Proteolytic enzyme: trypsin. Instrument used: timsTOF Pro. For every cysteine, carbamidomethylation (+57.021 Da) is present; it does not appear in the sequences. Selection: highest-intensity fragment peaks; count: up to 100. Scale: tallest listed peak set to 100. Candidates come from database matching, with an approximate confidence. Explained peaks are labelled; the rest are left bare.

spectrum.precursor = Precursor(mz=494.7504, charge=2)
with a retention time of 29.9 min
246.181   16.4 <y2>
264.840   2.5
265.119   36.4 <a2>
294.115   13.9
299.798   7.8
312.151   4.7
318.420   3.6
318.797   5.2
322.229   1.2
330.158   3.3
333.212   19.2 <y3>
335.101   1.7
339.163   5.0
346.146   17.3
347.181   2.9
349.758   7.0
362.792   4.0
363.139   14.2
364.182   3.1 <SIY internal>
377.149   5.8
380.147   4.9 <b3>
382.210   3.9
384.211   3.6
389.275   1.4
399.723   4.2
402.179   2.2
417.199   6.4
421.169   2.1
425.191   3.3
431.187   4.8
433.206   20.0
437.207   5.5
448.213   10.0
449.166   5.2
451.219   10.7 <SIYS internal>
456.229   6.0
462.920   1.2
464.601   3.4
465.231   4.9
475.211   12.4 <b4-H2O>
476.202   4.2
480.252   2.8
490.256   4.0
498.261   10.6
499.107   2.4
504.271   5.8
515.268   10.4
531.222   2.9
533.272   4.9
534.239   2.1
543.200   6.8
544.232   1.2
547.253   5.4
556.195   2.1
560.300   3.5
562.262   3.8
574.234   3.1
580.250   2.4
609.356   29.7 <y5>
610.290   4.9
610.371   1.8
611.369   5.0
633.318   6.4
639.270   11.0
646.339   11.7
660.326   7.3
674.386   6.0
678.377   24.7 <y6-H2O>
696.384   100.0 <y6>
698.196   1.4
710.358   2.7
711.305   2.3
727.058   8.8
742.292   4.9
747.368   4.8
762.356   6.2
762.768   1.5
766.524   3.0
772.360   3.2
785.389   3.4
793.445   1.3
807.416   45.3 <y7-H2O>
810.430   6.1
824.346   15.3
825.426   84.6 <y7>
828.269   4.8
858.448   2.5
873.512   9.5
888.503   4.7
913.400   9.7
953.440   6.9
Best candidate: YESIYSVK
Probability: 0.95
Not ruled out: nothing close
PTMs: none | Explained intensity: 48% | Cleavages seen: 5 of 7 | Neutral mass: 987.486 Da